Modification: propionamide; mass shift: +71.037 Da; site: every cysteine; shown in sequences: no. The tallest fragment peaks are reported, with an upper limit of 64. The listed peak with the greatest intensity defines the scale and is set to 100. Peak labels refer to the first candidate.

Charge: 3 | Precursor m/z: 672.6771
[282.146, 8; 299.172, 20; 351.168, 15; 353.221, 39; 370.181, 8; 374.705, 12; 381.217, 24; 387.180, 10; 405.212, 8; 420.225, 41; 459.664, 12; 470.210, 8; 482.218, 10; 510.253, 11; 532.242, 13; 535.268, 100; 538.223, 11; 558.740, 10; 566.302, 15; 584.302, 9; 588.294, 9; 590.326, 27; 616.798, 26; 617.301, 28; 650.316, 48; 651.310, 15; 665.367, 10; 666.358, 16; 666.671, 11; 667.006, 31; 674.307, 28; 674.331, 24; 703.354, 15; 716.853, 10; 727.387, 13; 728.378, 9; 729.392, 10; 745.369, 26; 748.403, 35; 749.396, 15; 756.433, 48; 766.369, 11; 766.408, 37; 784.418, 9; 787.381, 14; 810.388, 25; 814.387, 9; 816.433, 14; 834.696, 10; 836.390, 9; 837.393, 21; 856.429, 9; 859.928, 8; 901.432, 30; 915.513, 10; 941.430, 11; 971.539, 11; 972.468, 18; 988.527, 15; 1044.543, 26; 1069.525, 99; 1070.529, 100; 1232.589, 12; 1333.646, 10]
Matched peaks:
  420.225 y(3) +WSK
  590.326 y(5) +GI
  727.387 y(6) +H
  901.432 y(7) +C
  972.468 y(8) +A
  1069.525 y(9) +P
  535.268 y(9)++
  1232.589 y(10) +Y
  616.798 y(10)++
  1333.646 y(11) +T
  716.853 y(12)++ +V
  745.369 y(13)++ +G
  299.172 b(3) +QGL
  584.302 b(6) +VEG
  784.418 b(8) +VT
  1044.543 b(10) +YP
  282.146 b(3)-NH3
  381.217 b(4)-NH3
  510.253 b(5)-NH3
  566.302 b(6)-H2O
  665.367 b(7)-H2O
  666.358 b(7)-NH3
  766.408 b(8)-H2O
  666.671 p-H2O+++
  667.006 p-NH3+++
  482.218 CHGI internal
  617.301 y(10)++ iso1
  1070.529 y(9) iso1
Proposed peptide: QGLVEGVTYPACHGIWSK
P(correct): 0.99
Modifications: only the fixed ones
Error: +7.9 ppm
Explained intensity: 57%
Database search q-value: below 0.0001
Specificity: one end was not made by the enzyme
Order taken from the database: Q1-L3, V4-E5, G14-I15, W16-K18

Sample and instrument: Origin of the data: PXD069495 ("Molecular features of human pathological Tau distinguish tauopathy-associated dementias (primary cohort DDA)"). Sample species: Homo sapiens. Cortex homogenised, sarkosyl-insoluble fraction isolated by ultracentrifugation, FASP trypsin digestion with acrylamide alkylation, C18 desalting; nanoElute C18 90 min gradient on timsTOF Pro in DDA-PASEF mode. Recorded for this sample: material: cerebral cortex; clinical group: chronic traumatic encephalopathy; extract: sarkosyl-insoluble fraction. Protein digestion was performed with trypsin. The mass spectrometer was timsTOF Pro.